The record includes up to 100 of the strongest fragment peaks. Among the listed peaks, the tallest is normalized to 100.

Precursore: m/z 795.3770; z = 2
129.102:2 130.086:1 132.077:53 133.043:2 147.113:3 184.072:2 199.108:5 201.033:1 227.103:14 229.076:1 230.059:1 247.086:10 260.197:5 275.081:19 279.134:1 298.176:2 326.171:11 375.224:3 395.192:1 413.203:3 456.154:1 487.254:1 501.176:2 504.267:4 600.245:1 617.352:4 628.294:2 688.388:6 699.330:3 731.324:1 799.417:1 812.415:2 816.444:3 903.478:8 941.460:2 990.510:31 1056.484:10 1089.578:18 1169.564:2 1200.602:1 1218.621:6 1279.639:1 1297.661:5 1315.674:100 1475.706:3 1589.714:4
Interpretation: [Carbamidomethyl]-GC[Carbamidomethyl]PEVSSQALEDLK
Match confidence: fairly high, 90%
Modifications: carbamidomethylation on the N-terminus and carbamidomethylation on C2
Molecular formula: C65H108N18O26S
Monoisotopic mass: 1588.7403 Da
Share of listed intensity explained: 75%
Bonds covered: 13 of 13
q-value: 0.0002
From protein: Thrombospondin type 3 repeat-containing protein (SAMN05444388_109118, A0A1M5S404)
Residues: 354-367
Species: Flavobacterium johnsoniae
Measured neutral mass: 1588.739 Da
What each peak is:
129.102: y1-H2O
130.086: y1-NH3
133.043: Imm-C(cam)
147.113: y1
199.108: PE-CO internal
227.103: PE internal
247.086: a2
260.197: y2
275.081: b2
326.171: PEV internal
375.224: y3
413.203: PEVS internal
501.176: b4
504.267: y4
600.245: b5
617.352: y5
628.294: PEVSSQ internal
688.388: y6
799.417: y7-NH3
816.444: y7
903.478: y8
990.510: y9
1089.578: y10
1200.602: y11-H2O
1218.621: y11
1297.661: y12-H2O
1315.674: y12
1475.706: y13

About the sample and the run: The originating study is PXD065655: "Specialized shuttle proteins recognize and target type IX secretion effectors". organism=Flavobacterium johnsoniae. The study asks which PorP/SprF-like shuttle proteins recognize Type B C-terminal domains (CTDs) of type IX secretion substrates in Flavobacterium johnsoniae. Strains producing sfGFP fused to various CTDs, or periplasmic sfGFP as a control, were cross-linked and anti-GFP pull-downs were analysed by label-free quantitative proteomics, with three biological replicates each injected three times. The digestion used trypsin. Acquisition instrument: Q Exactive Plus. Multiply charged fragments may be listed at their singly charged m/z, since the data were charge-deconvoluted.